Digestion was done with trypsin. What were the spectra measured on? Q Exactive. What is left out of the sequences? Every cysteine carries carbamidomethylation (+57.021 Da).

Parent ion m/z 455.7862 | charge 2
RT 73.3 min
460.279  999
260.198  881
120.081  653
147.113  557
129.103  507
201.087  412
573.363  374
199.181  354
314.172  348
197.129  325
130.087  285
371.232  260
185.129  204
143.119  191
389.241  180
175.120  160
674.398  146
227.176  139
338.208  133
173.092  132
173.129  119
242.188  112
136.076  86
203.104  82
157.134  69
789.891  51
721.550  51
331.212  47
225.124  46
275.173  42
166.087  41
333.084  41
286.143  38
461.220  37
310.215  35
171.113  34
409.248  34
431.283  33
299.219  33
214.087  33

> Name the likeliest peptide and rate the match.
  (pyro)-QLLIAELK, probability 99%

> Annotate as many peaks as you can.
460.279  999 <y_4>
260.198  881 <y_2>
120.081  653 <?>
147.113  557 <y_1>
129.103  507 <y_1-H2O>
201.087  412 <internal AE>
573.363  374 <y_5>
199.181  354 <internal LL-CO>
314.172  348 <internal IAE>
197.129  325 <a_2>
130.087  285 <y_1-NH3>
371.232  260 <y_3-H2O>
185.129  204 <internal IA>
143.119  191 <?>
389.241  180 <y_3>
175.120  160 <?>
674.398  146 <?>
227.176  139 <internal LL>
338.208  133 <b_3>
173.092  132 <internal AE-CO>
173.129  119 <?>
242.188  112 <y_2-H2O>
136.076  86 <?>
203.104  82 <?>
157.134  69 <internal IA-CO>
789.891  51 <?>
721.550  51 <?>
331.212  47 <?>
225.124  46 <b_2>
275.173  42 <?>
166.087  41 <?>
333.084  41 <?>
286.143  38 <?>
461.220  37 <?>
310.215  35 <a_3>
171.113  34 <?>
409.248  34 <?>
431.283  33 <?>
299.219  33 <?>
214.087  33 <?>